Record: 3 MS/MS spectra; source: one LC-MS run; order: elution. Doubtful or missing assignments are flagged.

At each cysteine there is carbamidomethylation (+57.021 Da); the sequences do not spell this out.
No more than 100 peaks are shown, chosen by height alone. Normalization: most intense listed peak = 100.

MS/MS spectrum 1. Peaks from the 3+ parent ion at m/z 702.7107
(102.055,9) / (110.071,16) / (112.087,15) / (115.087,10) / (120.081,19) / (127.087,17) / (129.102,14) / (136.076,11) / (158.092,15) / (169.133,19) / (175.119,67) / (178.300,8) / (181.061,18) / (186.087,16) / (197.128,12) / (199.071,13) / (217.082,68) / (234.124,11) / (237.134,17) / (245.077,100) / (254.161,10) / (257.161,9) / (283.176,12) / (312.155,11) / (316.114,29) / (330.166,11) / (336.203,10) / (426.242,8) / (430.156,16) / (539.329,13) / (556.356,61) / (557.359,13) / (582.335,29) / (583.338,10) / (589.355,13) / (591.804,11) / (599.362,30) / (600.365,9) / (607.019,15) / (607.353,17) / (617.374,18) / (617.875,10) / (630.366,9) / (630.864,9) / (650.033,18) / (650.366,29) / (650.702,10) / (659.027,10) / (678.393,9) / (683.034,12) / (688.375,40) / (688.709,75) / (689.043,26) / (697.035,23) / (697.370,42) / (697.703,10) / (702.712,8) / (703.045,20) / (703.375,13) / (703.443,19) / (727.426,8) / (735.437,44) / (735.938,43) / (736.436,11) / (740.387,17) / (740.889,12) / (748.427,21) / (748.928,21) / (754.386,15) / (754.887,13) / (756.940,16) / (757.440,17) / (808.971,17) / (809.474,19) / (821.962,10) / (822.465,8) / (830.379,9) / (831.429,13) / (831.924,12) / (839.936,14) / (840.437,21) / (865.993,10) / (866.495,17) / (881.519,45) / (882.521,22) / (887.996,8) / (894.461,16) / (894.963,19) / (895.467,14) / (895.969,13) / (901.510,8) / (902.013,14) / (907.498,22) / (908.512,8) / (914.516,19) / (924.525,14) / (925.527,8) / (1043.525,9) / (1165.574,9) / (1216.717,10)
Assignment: DEANFPRPVRPVEPGK[Carbamyl]VR
Chance of being right: 85%
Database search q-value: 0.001
Fragment matches:
immonium E 102.055
immonium R-NH3 112.087
immonium F 120.081
y1-NH3 158.092
y1 175.119
a2 217.082
b2 245.077
y2-NH3 257.161
b3 316.114
b4 430.156
y5-NH3 582.335
y5-NH3 isotope 583.338
b10(2+) 591.804
y5 599.362
y5 isotope 600.365
y11-NH3(2+) 630.366
y11-NH3(2+) isotope 630.864
internal-PVRPVE 678.393
precursor-NH3(3+) 697.035
precursor-NH3(3+) isotope 697.370
precursor-NH3(3+) 2nd isotope 697.703
precursor(3+) 702.712
precursor(3+) isotope 703.045
precursor(3+) 2nd isotope 703.375
b13(2+) 754.386
b13(2+) isotope 754.887
y13-NH3(2+) 756.940
y13-NH3(2+) isotope 757.440
b7 830.379
b15(2+) 831.429
b15(2+) isotope 831.924
y8-NH3 907.498
y8 924.525
y8 isotope 925.527
b10-NH3 1165.574

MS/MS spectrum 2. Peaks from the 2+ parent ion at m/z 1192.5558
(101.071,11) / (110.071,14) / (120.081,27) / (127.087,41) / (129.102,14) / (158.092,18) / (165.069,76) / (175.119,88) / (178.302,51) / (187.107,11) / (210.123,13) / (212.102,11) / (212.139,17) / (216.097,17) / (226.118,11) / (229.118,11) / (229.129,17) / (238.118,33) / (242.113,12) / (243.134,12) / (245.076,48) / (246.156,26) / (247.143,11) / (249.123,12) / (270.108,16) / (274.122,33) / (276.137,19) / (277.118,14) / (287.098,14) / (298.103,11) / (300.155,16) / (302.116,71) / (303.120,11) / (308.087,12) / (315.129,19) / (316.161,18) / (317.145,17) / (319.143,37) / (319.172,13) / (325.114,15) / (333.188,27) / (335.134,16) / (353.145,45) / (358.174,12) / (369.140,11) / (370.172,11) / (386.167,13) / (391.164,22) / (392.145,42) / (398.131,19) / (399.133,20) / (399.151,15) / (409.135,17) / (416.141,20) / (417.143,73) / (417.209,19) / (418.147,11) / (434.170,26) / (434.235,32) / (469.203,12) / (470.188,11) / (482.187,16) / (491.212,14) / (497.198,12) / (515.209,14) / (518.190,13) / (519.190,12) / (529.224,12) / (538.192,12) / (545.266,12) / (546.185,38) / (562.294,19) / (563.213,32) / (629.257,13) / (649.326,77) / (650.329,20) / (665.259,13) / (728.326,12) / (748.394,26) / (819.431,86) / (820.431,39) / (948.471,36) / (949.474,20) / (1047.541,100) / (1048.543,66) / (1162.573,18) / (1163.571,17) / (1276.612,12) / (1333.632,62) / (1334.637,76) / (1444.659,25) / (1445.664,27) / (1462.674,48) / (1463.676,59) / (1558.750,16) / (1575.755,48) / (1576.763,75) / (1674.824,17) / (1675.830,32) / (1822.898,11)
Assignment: M[Oxidation]K[Carbamyl]DEFVIEGNDVEAVSQTSAR
Chance of being right: 80%
Close rivals: [Carbamyl]-M[Oxidation]KDEFVIEGNDVEAVSQTSAR (5%)
The site of the modification is ambiguous.
Fragment matches for the leading candidate:
immonium Q 101.071
immonium F 120.081
y1-NH3 158.092
y1 175.119
internal-VS 187.107
internal-SQ 216.097
internal-VE 229.118
y2-NH3 229.129
internal-IE 243.134
internal-DE 245.076
y2 246.156
internal-FV 247.143
internal-EF-CO 249.123
internal-EF 277.118
internal-GND 287.098
internal-IEG 300.155
b2-NH3 302.116
b2-NH3 isotope 303.120
y3-NH3 316.161
internal-SQT 317.145
b2 319.143
y3 333.188
b3-CH4SO 370.172
internal-GNDV 386.167
internal-DEF 392.145
internal-EGND 416.141
b3-NH3 417.143
y4-NH3 417.209
b3-NH3 isotope 418.147
b3 434.170
y4 434.235
internal-DEFV 491.212
y5-NH3 545.266
b4-NH3 546.185
y5 562.294
b4 563.213
y6 649.326
y6 isotope 650.329
y7 748.394
y8 819.431
y8 isotope 820.431
y9 948.471
y9 isotope 949.474
y10 1047.541
y10 isotope 1048.543
y11 1162.573
y11 isotope 1163.571
y12 1276.612
y13 1333.632
y13 isotope 1334.637
y14-H2O 1444.659
y14-H2O isotope 1445.664
y14 1462.674
y14 isotope 1463.676
y15 1575.755
y15 isotope 1576.763
y16 1674.824
y16 isotope 1675.830

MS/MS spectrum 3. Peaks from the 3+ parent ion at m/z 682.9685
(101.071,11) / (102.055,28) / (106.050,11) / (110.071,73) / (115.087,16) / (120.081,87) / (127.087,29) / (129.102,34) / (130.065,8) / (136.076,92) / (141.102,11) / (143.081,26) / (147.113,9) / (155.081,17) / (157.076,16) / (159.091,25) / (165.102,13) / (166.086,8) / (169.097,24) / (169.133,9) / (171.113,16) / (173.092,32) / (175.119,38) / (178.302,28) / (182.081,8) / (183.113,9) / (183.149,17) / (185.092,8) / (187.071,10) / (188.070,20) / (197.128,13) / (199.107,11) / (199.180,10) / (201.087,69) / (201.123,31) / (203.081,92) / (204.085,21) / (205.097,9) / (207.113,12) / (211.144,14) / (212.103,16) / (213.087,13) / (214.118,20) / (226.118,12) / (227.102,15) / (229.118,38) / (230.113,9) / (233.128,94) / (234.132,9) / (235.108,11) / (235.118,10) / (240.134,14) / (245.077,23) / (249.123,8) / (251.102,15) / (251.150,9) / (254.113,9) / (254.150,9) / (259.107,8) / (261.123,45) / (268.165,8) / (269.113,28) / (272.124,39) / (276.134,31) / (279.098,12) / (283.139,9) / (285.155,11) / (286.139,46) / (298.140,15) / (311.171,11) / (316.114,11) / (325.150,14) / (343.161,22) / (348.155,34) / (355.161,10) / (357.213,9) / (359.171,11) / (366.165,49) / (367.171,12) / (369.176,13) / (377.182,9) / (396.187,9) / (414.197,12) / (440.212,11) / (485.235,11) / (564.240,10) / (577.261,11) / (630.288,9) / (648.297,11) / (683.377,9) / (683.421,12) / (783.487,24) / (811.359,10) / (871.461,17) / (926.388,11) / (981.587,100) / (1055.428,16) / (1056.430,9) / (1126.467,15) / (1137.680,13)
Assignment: AEFQTAYDEAAAAAEAAPYS
Chance of being right: 99%
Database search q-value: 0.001
Specificity: one end was not made by the enzyme
Fragment matches:
immonium Q 101.071
immonium E 102.055
y1 106.050
immonium F 120.081
immonium Y 136.076
a2 173.092
b2 201.087
internal-AAA 214.118
internal-AAP 240.134
y2-H2O 251.102
internal-EAA-H2O 254.113
y2 269.113
internal-EAA 272.124
internal-AAAA 285.155
internal-DEA 316.114
internal-EAAA 343.161
b3 348.155
internal-FQT-H2O 359.171
y3 366.165
y3 isotope 367.171
internal-EAAP 369.176
internal-FQT 377.182
b5 577.261
b6-H2O 630.288
b6 648.297
b7 811.359
b8 926.388
b9 1055.428
b9 isotope 1056.430
b10 1126.467

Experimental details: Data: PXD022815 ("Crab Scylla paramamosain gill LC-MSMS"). The sample analysed here came from Scylla paramamosain. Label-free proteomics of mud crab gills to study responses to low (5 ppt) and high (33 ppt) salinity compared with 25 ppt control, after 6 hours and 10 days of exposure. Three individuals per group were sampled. Proteins were cut into peptides with trypsin. The measurements used Orbitrap Fusion Lumos as the mass spectrometer and HCD for fragmentation.